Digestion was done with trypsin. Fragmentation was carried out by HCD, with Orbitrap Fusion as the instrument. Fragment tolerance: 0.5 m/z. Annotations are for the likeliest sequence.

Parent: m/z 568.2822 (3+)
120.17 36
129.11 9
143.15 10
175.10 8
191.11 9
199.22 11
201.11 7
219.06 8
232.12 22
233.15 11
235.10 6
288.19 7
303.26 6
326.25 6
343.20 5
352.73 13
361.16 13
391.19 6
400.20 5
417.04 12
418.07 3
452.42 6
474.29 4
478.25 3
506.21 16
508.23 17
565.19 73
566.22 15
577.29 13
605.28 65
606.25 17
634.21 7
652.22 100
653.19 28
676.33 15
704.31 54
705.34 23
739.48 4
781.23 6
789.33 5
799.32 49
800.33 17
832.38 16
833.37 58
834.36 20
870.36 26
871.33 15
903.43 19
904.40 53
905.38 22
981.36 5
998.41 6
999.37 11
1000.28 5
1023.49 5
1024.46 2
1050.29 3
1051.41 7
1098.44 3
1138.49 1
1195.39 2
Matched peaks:
m/z 175.10: y(1) +R
m/z 232.12: y(2) +G
m/z 361.16: y(3) +E
m/z 508.23: y(4) +F
m/z 565.19: y(5) +G
m/z 652.22: y(6) +S
m/z 799.32: y(7) +F
m/z 400.20: y(7)++
m/z 870.36: y(8) +A
m/z 999.37: y(9) +Q(deam)
m/z 1098.44: y(10) +V
m/z 506.21: b(3) +RWY
m/z 605.28: b(4) +V
m/z 303.26: b(4)++
m/z 704.31: b(5) +V
m/z 352.73: b(5)++
m/z 833.37: b(6) +Q(deam)
m/z 417.04: b(6)++
m/z 904.40: b(7) +A
m/z 1051.41: b(8) +F
m/z 1138.49: b(9) +S
m/z 634.21: y(6)-H2O
m/z 391.19: y(7)-H2O++
m/z 981.36: y(9)-H2O
m/z 129.11: a(1)
m/z 478.25: a(3)
m/z 577.29: a(4)
m/z 676.33: a(5)
m/z 120.17: imm F
m/z 566.22: y(5) isotope
m/z 606.25: b(4) isotope
m/z 653.19: y(6) isotope
m/z 705.34: b(5) isotope
m/z 800.33: y(7) isotope
m/z 834.36: b(6) isotope
m/z 871.33: y(8) isotope
m/z 905.38: b(7) isotope
m/z 1000.28: y(9) isotope
Match: RWYVVQ(deam)AFSGFEGR
Certainty: 98%
Monoisotopic mass: 1701.8263 Da
Matched intensity: 84%
Neutral mass: 1701.825 Da